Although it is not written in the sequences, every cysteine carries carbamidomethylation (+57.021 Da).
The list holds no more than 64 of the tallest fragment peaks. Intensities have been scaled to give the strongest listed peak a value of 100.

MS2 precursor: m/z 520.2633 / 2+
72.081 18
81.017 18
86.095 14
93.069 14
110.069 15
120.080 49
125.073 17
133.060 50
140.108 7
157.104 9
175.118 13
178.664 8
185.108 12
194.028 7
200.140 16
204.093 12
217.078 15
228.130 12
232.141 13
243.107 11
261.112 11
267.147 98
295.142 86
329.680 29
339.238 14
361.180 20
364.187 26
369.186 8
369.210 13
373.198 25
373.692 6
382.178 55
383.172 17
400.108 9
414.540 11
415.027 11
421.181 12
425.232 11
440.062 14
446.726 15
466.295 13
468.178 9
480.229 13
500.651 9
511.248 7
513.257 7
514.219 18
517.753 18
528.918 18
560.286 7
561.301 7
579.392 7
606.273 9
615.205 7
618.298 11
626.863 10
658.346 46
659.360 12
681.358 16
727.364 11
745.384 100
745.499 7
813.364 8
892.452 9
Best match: FFSPSLADR - 99%
Elemental formula: C48H70N12O14; Intensity explained: 51%; Backbone bonds with an ion: 6 of 8; Protein match: Transcriptional regulator (HFX_1482, I3R4N0); Residues: 134-142; Protein's organism: Haloferax mediterranei
Labelled peaks: 86.095 = immonium L/I, 120.080 = immonium F, 175.118 = y1, 267.147 = a2, 295.142 = b2, 329.680 = y6(2+), 361.180 = y3, 364.187 = y7-H2O(2+), 369.210 = int PSLA, 373.198 = y7(2+), 382.178 = b3, 446.726 = y8(2+), 561.301 = y5, 658.346 = y6, 727.364 = y7-H2O, 745.384 = y7, 892.452 = y8

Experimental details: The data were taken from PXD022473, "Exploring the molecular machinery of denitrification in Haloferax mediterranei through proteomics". The sample is from Haloferax mediterranei ATCC 33500. The sample: strain: R-4 (ATCC 33500); material: membrane fraction (detergent micelles); genotype: wild type; treatment: anaerobic with 50 mM nitrate (denitrifying); time: 6 days anaerobic incubation; medium: 20% salt water with 0.5% yeast extract; extract: Triton X-100 solubilised membrane proteins; method: reversed-phase peptide LC, positive ESI QTOF, Auto MS/MS. The proteins underwent trypsin digestion. Fragmentation used: CID.